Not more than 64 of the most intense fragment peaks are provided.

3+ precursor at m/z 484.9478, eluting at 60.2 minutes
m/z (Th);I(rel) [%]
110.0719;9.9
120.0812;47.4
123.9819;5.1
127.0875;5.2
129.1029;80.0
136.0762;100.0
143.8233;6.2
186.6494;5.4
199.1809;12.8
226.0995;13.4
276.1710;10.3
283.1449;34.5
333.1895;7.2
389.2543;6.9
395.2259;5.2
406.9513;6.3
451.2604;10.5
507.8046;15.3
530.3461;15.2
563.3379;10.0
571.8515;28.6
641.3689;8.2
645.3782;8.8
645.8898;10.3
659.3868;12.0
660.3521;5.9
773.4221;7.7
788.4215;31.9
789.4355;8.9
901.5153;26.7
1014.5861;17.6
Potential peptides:
#1 YFKIIEELRNK (near certain, 99%)
PTMs: none; Precursor error: +5.4 ppm; Explained intensity: 81%; Bonds covered: 7 of 10; Organism: Pogona vitticeps; Neutral mass: 1451.822 Da; Order taken from the database: L8-K11
Fragment ions: y4 at 530.3461; y5 at 659.3868; y6 at 788.4215; y7 at 901.5153; y7²⁺ at 451.2604; y8 at 1014.5861; y8²⁺ at 507.8046; y9²⁺ at 571.8515; y10²⁺ at 645.3782; y1-H2O at 129.1029; y5-H2O at 641.3689; y9-NH3²⁺ at 563.3379; a2 at 283.1449; int(FK) at 276.1710; int(FKI) at 389.2543; immonium F at 120.0812; immonium Y at 136.0762

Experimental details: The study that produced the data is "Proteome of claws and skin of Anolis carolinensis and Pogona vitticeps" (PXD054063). Species in the dataset: Anolis carolinensis and Pogona vitticeps. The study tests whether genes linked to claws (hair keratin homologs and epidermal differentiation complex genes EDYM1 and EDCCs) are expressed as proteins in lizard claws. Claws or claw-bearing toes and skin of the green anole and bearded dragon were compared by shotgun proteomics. The sample: material: back skin. Digested with trypsin. Mass spectrometer Orbitrap Exploris 480, fragmentation HCD.